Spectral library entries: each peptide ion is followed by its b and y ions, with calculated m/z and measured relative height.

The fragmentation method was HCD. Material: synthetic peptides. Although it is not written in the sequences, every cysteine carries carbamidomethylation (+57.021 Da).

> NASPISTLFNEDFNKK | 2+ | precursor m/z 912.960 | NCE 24
147.113   5 (y1); 186.087   30 (b2)
273.119   16 (b3); 275.208   3 (y2)
370.172   6 (b4); 389.251   3 (y3)
483.256   5 (b5); 536.319   6 (y4)
570.288   2 (b6); 651.346   5 (y5)
671.336   3 (b7); 671.836   4 (y11²⁺)
776.904   100 (y13²⁺); 780.389   6 (y6)
784.420   5 (b8); 820.420   48 (y14²⁺)
855.938   5 (y15²⁺); 894.432   13 (y7)
931.488   2 (b9); 1041.500   20 (y8)
1045.531   2 (b10); 1154.584   9 (y9)
1255.632   10 (y10); 1289.601   5 (b12)
1342.664   20 (y11); 1455.748   4 (y12)
1552.801   30 (y13); 1639.833   5 (y14)

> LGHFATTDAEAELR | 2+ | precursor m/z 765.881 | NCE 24
175.119   3 (y1); 288.203   11 (y2)
308.172   48 (b3); 417.246   2 (y3)
455.240   29 (b4); 488.283   7 (y4)
526.277   26 (b5); 612.299   1 (y11²⁺)
617.325   4 (y5); 627.325   10 (b6)
680.828   100 (y12²⁺); 688.362   13 (y6)
709.339   16 (y13²⁺); 728.373   4 (b7)
803.389   10 (y7); 843.400   7 (b8)
904.437   16 (y8); 914.437   2 (b9)
1005.485   34 (y9); 1043.479   4 (b10)
1076.522   51 (y10); 1114.516   2 (b11)
1223.590   36 (y11); 1243.559   4 (b12)
1356.643   1 (b13)

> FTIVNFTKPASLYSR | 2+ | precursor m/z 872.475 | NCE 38
175.119   13 (y1); 249.123   42 (b2)
262.151   5 (y2); 362.207   9 (b3)
397.214   1 (y7²⁺); 425.214   5 (y3)
461.276   5 (b4); 538.298   4 (y4)
575.319   2 (b5); 625.330   6 (y5)
642.341   3 (y11²⁺); 660.372   2 (b12²⁺)
691.875   2 (y12²⁺); 696.367   5 (y6)
722.387   2 (b6); 748.417   1 (y13²⁺)
793.420   100 (y7); 921.515   22 (y8)
1022.563   34 (y9); 1169.631   20 (y10)
1283.674   34 (y11); 1382.743   14 (y12)
1495.827   2 (y13)

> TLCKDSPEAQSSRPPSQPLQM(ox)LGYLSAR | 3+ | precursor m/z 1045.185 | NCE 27
175.119   8 (y1); 215.139   18 (b2)
333.188   4 (y3); 375.170   30 (b3)
446.272   4 (y4); 503.265   10 (b4)
618.292   56 (b5); 632.840   11 (y11²⁺)
666.357   9 (y6); 705.324   56 (b6)
730.844   16 (b13²⁺); 779.441   3 (y7)
802.376   4 (b7); 837.438   23 (y15²⁺)
871.412   3 (b16²⁺); 915.488   7 (y16²⁺)
926.476   6 (y8); 931.419   10 (b8)
935.442   26 (b17²⁺); 959.004   13 (y17²⁺)
1002.520   35 (y18²⁺); 1040.510   27 (b19²⁺)
1054.535   6 (y9); 1066.549   21 (y19²⁺)
1102.068   23 (y20²⁺); 1130.515   8 (b10)
1166.589   7 (y21²⁺); 1215.116   100 (y22²⁺)
1234.599   3 (b22²⁺); 1258.632   71 (y23²⁺)
1264.672   13 (y11); 1316.145   67 (y24²⁺)
1380.193   23 (y25²⁺); 1460.208   11 (y26²⁺)
1460.680   27 (b13); 1673.868   4 (y15)

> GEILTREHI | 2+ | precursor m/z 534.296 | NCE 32
132.102   4 (y1); 187.071   30 (b2)
269.161   11 (y2); 300.155   25 (b3)
328.180   3 (y5²⁺); 384.722   15 (y6²⁺)
398.203   2 (y3); 441.264   29 (y7²⁺)
468.749   18 (b8²⁺); 505.785   5 (y8²⁺)
554.305   9 (y4); 655.352   74 (y5)
670.388   6 (b6); 768.436   100 (y6)
799.431   19 (b7); 881.520   37 (y7)
936.490   12 (b8)

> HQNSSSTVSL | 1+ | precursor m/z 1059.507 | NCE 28
266.125   45 (b2); 380.168   21 (b3)
467.200   23 (b4); 554.232   31 (b5)
742.311   50 (b7); 841.380   100 (b8)
928.412   55 (b9)

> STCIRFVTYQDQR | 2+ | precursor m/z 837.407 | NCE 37
175.119   16 (y1); 189.087   2 (b2)
303.178   100 (y2); 349.118   7 (b3)
483.247   2 (b8²⁺); 606.810   2 (y9²⁺)
618.303   8 (b5); 663.352   4 (y10²⁺)
709.326   4 (y5); 765.371   3 (b6)
810.374   9 (y6); 864.440   4 (b7)
909.442   9 (y7); 965.487   6 (b8)
1056.511   15 (y8); 1128.551   4 (b9)
1256.609   4 (b10); 1371.636   44 (b11)
1499.695   2 (b12)

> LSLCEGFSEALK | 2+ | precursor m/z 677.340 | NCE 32
147.113   33 (y1); 201.123   88 (b2)
260.197   11 (y2); 331.234   20 (y3)
460.277   7 (y4); 474.238   5 (b4)
520.740   33 (y9²⁺); 547.309   29 (y5)
577.282   14 (y10²⁺); 694.377   28 (y6)
751.398   86 (y7); 880.441   100 (y8)
1040.472   87 (y9); 1153.556   27 (y10)
1240.588   26 (y11)

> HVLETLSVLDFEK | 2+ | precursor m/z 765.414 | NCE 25
147.113   8 (y1); 237.135   70 (b2)
276.155   4 (y2); 350.219   11 (b3)
423.224   9 (y3); 440.250   3 (b8²⁺)
479.261   10 (b4); 526.287   4 (y9²⁺)
538.251   5 (y4); 580.309   8 (b5)
651.335   11 (y5); 693.393   5 (b6)
750.403   7 (y6); 780.425   5 (b7)
837.435   13 (y7); 879.493   7 (b8)
950.519   7 (y8); 992.578   5 (b9)
1051.567   16 (y9); 1107.604   6 (b10)
1180.610   19 (y10); 1254.673   6 (b11)
1293.694   100 (y11); 1383.715   6 (b12)
1392.762   13 (y12)

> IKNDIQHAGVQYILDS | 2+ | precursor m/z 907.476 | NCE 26
221.077   3 (y2); 242.186   6 (b2)
334.161   6 (y3); 356.229   1 (b3)
447.245   4 (y4); 471.256   6 (b4)
538.796   1 (b10²⁺); 584.340   4 (b5)
602.825   24 (b11²⁺); 610.308   4 (y5)
684.357   85 (b12²⁺); 712.399   6 (b6)
738.367   5 (y6); 740.899   100 (b13²⁺)
797.441   60 (b14²⁺); 837.435   1 (y7)
849.458   7 (b7); 850.934   3 (y15²⁺)
854.954   61 (b15²⁺); 894.457   1 (y8)
920.495   10 (b8); 965.494   2 (y9)
977.516   4 (b9); 1076.585   13 (b10)
1102.553   5 (y10); 1204.643   13 (b11)
1230.611   2 (y11); 1343.695   2 (y12)
1367.707   9 (b12); 1458.722   1 (y13)
1480.791   5 (b13); 1572.765   4 (y14)

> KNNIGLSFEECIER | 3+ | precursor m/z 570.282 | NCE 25
175.119   11 (y1); 289.142   7 (y4²⁺)
304.162   19 (y2); 353.663   7 (y5²⁺)
364.208   8 (b7²⁺); 417.246   15 (y3)
418.184   3 (y6²⁺); 470.272   8 (b4)
491.719   16 (y7²⁺); 502.264   3 (b9²⁺)
527.294   18 (b5); 535.235   3 (y8²⁺)
577.276   41 (y4); 640.378   32 (b6)
706.319   69 (y5); 727.410   32 (b7)
733.851   100 (y12²⁺); 835.361   57 (y6)
874.478   17 (b8); 982.430   17 (y7)
1003.521   10 (b9); 1069.462   11 (y8)

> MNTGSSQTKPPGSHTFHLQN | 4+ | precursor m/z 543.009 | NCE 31
133.061   30 (y1); 246.091   55 (b2)
261.119   31 (y2); 347.138   9 (b3)
374.203   12 (y3); 448.722   10 (y7²⁺)
560.281   13 (y15³⁺); 569.275   11 (y10²⁺)
589.292   19 (y16³⁺); 608.299   35 (y17³⁺)
617.802   100 (y11²⁺); 636.972   11 (b18³⁺)
641.982   44 (y18³⁺); 658.331   13 (y5)
679.996   10 (y19³⁺); 681.849   16 (y12²⁺)
732.373   13 (y13²⁺); 759.378   16 (y6)
796.402   4 (y14²⁺); 839.918   17 (y15²⁺)
883.434   17 (y16²⁺); 896.437   5 (y7)
911.945   30 (y17²⁺); 1137.544   5 (y10)
1234.596   28 (y11)